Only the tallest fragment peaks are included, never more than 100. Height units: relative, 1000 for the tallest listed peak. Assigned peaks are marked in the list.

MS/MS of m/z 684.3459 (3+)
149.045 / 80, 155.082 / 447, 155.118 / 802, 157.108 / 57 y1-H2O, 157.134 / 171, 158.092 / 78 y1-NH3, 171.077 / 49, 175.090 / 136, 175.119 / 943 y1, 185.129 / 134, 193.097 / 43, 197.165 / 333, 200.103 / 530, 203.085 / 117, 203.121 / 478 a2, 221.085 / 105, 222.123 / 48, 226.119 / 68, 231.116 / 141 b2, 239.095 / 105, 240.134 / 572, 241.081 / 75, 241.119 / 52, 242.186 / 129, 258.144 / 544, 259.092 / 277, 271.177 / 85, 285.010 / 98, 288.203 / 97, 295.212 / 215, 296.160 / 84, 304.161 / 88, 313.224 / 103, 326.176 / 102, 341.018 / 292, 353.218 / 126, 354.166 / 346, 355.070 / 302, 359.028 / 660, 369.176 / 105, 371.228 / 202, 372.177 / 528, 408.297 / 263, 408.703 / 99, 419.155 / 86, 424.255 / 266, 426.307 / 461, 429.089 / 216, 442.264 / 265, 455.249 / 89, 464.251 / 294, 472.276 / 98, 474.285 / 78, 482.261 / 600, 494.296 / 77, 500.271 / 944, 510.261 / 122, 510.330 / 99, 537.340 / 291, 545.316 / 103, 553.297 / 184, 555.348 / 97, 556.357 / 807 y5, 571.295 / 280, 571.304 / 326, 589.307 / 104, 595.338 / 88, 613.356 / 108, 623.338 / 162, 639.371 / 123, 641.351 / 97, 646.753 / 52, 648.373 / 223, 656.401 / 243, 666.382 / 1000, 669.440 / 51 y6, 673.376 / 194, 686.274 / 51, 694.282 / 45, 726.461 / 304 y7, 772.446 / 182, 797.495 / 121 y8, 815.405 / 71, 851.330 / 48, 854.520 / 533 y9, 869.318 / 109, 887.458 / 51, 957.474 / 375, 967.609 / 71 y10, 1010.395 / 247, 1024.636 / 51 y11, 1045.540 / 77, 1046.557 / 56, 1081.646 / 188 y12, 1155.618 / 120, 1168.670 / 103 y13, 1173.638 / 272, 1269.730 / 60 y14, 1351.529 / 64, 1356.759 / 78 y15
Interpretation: VMEDGYSTSGGLGAGLPGVKR, confident
Modifications: none | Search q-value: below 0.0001 | Residues whose order the peaks leave open: V1-M2, E3-Y6, P17-K20

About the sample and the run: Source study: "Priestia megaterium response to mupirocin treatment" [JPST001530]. Sample species: Priestia megaterium NBRC 15308 = ATCC 14581. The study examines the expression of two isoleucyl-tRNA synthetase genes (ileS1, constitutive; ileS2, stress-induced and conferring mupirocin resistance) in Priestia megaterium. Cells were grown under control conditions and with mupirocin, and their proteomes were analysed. Conditions of this sample: strain: NBRC 15308 (ATCC 14581). Protein cleavage by trypsin. Instrument = Q Exactive.